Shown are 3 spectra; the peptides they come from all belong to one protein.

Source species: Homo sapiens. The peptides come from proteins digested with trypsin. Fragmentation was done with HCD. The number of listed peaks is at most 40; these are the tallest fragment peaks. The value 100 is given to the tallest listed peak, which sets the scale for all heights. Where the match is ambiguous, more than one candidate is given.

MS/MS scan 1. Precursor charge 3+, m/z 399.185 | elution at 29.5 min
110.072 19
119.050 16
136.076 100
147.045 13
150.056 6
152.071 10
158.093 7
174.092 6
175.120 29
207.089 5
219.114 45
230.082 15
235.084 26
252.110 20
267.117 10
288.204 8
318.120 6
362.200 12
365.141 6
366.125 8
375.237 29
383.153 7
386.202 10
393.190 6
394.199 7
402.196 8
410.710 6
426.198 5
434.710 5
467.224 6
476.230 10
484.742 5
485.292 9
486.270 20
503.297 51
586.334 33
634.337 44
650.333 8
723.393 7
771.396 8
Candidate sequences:
  YM[Oxidation]NHMQSLR (95%)
  YMNHM[Oxidation]QSLR (5%)
The doubt is over which residue is modified.
Peak labels, assuming the first:
110.072 19 immonium H
119.050 16 n/a
136.076 100 immonium Y
147.045 13 n/a
150.056 6 n/a
152.071 10 n/a
158.093 7 y1-NH3
174.092 6 n/a
175.120 29 y1
207.089 5 n/a
219.114 45 n/a
230.082 15 n/a
235.084 26 n/a
252.110 20 internal NH
267.117 10 n/a
288.204 8 y2
318.120 6 n/a
362.200 12 n/a
365.141 6 n/a
366.125 8 n/a
375.237 29 y3
383.153 7 internal NHM
386.202 10 y6 2+
393.190 6 n/a
394.199 7 n/a
402.196 8 n/a
410.710 6 n/a
426.198 5 n/a
434.710 5 y7-NH3 2+
467.224 6 n/a
476.230 10 n/a
484.742 5 n/a
485.292 9 n/a
486.270 20 y4-NH3
503.297 51 y4
586.334 33 n/a
634.337 44 y5
650.333 8 n/a
723.393 7 n/a
771.396 8 y6

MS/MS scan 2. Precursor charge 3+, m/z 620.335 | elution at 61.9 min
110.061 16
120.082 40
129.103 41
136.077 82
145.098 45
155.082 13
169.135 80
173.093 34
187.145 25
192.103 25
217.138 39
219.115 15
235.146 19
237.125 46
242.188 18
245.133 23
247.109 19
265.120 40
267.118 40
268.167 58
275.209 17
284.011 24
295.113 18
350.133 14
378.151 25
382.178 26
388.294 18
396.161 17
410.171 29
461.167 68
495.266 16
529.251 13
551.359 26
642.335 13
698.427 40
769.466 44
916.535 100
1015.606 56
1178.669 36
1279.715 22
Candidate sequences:
  ATLMYTYVFAFYLKK (99%)
Peak labels:
110.061 16 n/a
120.082 40 immonium F
129.103 41 y1-H2O
136.077 82 immonium Y
145.098 45 a2
155.082 13 b2-H2O
169.135 80 n/a
173.093 34 b2
187.145 25 n/a
192.103 25 n/a
217.138 39 internal LM-CO
219.115 15 internal FA
235.146 19 n/a
237.125 46 internal YT-CO
242.188 18 internal LK
245.133 23 internal LM
247.109 19 internal YT-H2O
265.120 40 internal YT
267.118 40 internal MY-CO
268.167 58 b3-H2O
275.209 17 y2
284.011 24 n/a
295.113 18 internal MY
350.133 14 n/a
378.151 25 internal MYT-H2O
382.178 26 internal AFY
388.294 18 y3
396.161 17 internal MYT
410.171 29 n/a
461.167 68 n/a
495.266 16 internal AFYL
529.251 13 internal FAFY
551.359 26 y4
642.335 13 n/a
698.427 40 y5
769.466 44 y6
916.535 100 y7
1015.606 56 y8
1178.669 36 y9
1279.715 22 y10

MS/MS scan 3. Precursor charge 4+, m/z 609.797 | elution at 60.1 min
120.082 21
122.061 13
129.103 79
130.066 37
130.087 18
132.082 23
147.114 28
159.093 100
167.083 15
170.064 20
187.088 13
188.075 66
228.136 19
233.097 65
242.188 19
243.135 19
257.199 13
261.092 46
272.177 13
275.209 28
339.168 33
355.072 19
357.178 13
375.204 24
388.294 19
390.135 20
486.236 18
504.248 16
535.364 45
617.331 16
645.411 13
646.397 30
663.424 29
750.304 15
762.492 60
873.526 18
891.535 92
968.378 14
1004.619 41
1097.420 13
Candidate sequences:
  MEEMQQHNMSWIEVQFLKK (99%)
Peak labels:
120.082 21 immonium F
122.061 13 n/a
129.103 79 y1-H2O
130.066 37 n/a
130.087 18 y1-NH3
132.082 23 n/a
147.114 28 y1
159.093 100 immonium W
167.083 15 n/a
170.064 20 n/a
187.088 13 n/a
188.075 66 n/a
228.136 19 internal VQ
233.097 65 a2
242.188 19 internal LK
243.135 19 internal IE
257.199 13 y2-H2O
261.092 46 b2
272.177 13 n/a
275.209 28 y2
339.168 33 internal EVQ-H2O
355.072 19 n/a
357.178 13 internal EVQ
375.204 24 internal VQF
388.294 19 y3
390.135 20 b3
486.236 18 n/a
504.248 16 internal EVQF
535.364 45 y4
617.331 16 n/a
645.411 13 n/a
646.397 30 y5-NH3
663.424 29 y5
750.304 15 n/a
762.492 60 y6
873.526 18 y7-H2O
891.535 92 y7
968.378 14 n/a
1004.619 41 y8
1097.420 13 n/a

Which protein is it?
E3 ubiquitin-protein ligase ARIH1 (ARIH1, Q9Y4X5).

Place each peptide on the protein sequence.
YMNHMQSLR (421-429), MEEMQQHNMSWIEVQFLKK (442-460), ATLMYTYVFAFYLKK (470-484).

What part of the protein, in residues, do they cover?
Covered residues: 43/557 (8%).